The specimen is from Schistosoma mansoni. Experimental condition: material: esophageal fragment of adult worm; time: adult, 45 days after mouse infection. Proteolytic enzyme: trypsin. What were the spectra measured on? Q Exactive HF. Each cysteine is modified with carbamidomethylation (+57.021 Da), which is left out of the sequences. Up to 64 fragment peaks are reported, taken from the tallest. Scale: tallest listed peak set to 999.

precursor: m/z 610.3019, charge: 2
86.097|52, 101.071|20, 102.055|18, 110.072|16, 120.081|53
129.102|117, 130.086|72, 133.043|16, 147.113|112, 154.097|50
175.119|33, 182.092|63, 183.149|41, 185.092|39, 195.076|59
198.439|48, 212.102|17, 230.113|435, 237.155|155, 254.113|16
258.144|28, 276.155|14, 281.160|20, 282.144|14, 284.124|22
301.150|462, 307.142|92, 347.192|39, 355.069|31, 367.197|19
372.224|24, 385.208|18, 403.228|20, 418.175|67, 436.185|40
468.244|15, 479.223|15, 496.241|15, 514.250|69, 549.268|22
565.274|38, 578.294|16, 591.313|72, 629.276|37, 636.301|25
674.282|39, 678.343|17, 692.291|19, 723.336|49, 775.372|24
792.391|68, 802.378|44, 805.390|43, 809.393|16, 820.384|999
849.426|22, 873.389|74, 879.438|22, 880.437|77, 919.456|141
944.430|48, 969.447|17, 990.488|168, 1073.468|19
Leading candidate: TQAVPSSLECK - very strong
Monoisotopic mass: 1218.5914 Da; Error: -1.8 ppm; Explained intensity: 69%; Bonds covered: 9 of 10; Observed mass: 1218.589 Da; Order not fixed by the main ion series: T1-Q2
Labelled peaks: 86.097 = imm. L/I, 101.071 = imm. Q, 102.055 = imm. E, 129.102 = y1-H2O, 130.086 = y1-NH3, 133.043 = imm. C(cam), 147.113 = y1, 185.092 = internal PS, 212.102 = b2-H2O, 230.113 = b2, 284.124 = b3-NH3, 301.150 = b3, 307.142 = y2, 385.208 = internal PSSL, 418.175 = y3-H2O, 436.185 = y3, 514.250 = internal PSSLE, 549.268 = y4, 636.301 = y5, 674.282 = internal PSSLEC, 723.336 = y6, 802.378 = y7-H2O, 820.384 = y7, 919.456 = y8, 990.488 = y9